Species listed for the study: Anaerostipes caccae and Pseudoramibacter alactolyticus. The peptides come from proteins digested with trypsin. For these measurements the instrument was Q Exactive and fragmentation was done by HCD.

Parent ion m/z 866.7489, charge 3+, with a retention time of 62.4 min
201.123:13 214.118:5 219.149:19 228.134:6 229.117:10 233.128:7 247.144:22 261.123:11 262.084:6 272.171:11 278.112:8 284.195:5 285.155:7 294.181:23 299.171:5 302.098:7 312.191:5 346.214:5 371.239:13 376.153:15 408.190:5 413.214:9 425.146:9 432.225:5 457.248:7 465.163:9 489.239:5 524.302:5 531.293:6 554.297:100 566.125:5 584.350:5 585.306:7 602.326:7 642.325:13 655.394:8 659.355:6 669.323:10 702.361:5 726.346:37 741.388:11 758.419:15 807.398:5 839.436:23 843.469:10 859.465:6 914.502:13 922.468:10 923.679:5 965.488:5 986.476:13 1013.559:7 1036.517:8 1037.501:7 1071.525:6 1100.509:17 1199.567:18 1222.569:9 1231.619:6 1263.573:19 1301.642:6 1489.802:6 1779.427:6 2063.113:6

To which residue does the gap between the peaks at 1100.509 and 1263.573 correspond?
gap=163.064; residue=tyrosine (Y); residue mass=163.063

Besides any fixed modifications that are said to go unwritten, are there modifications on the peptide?
Yes. To report: oxidation on M16.

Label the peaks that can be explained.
{"y2+ +FK": 294.181, "y3+ +Y": 457.248, "y4+ +P": 554.297, "y5+ +D": 669.323, "y6+ +G": 726.346, "y7+ +I": 839.436, "y8+ +M[Oxidation]": 986.476, "y9+ +N": 1100.509, "y10+ +Y": 1263.573, "b2+ +FV": 247.144, "b3+ +V": 346.214, "b5+ +NA": 531.293, "b6+ +A": 602.326, "b7+ +G": 659.355, "b8+ +V": 758.419, "b12+": 1222.569, "y8-CH4SO+": 922.468, "y9-CH4SO+": 1036.517, "y10-CH4SO+": 1199.567, "b6-NH3+": 585.306, "b7-NH3+": 642.325, "b8-NH3+": 741.388, "a2+": 219.149, "internal-DI-CO": 201.123, "internal-VN": 214.118, "internal-AGV": 228.134, "internal-DI": 229.117, "internal-PY-CO": 233.128, "internal-PY": 261.123, "internal-NM[Oxidation]": 262.084, "internal-YN": 278.112, "internal-VNA": 285.155, "internal-AAGV": 299.171, "internal-ADD": 302.098, "internal-DPY": 376.153, "internal-PYF": 408.190, "internal-YNM[Oxidation]": 425.146, "internal-YADD": 465.163}

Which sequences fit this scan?
FVVNAAGVYADDIYNM[Oxidation]IGDPYFK (99%)

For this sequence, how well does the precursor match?
Theory gives m/z 866.7456; the error is then +3.9 ppm.